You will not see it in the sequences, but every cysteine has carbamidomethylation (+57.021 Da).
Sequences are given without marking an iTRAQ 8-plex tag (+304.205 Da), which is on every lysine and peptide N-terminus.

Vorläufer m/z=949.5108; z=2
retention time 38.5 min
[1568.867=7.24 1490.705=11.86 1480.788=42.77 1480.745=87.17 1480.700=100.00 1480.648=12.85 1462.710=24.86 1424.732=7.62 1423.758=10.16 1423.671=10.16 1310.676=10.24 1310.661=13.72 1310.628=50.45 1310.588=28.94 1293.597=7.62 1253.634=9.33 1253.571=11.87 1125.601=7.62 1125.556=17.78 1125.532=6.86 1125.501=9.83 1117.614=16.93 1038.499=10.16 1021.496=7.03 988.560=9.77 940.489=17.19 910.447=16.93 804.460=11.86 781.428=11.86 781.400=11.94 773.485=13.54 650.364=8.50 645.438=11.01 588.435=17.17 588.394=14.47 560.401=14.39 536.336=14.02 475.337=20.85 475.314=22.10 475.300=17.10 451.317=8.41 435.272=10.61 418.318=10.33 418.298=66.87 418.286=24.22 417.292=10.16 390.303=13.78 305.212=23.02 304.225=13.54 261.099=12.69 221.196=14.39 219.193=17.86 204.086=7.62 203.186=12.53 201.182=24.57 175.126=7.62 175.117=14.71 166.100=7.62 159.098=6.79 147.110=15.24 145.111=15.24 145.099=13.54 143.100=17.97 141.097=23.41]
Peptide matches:
- LGIGQSQEMNTLFR (confidence 99%)
Modified residues: only the fixed ones
Theoretical neutral mass: 1897.0034 Da
Precursor mass error: +1.9 ppm
Explained intensity: 43%
Cleavages seen: 11 of 13
Precursor neutral mass: 1897.007 Da
Ion assignments: 175.117 is y1, 305.212 is tag ion, 390.303 is a1, 418.298 is b1, 435.272 is y3, 475.314 is b2, 560.401 is a3, 588.394 is b3, 650.364 is y5, 773.485 is b5, 781.400 is y6, 910.447 is y7, 940.489 is parent-H2O^2, 988.560 is b7, 1021.496 is y8-NH3, 1038.499 is y8, 1117.614 is b8, 1125.532 is y9, 1253.571 is y10, 1293.597 is y11-NH3, 1310.628 is y11, 1462.710 is y13-H2O, 1480.700 is y13

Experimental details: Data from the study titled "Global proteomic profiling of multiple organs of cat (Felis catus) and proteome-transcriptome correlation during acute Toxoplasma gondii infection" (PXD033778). Sample origin: Felis catus. The protein sample was treated with trypsin for digestion. The measurements were made on TripleTOF 5600.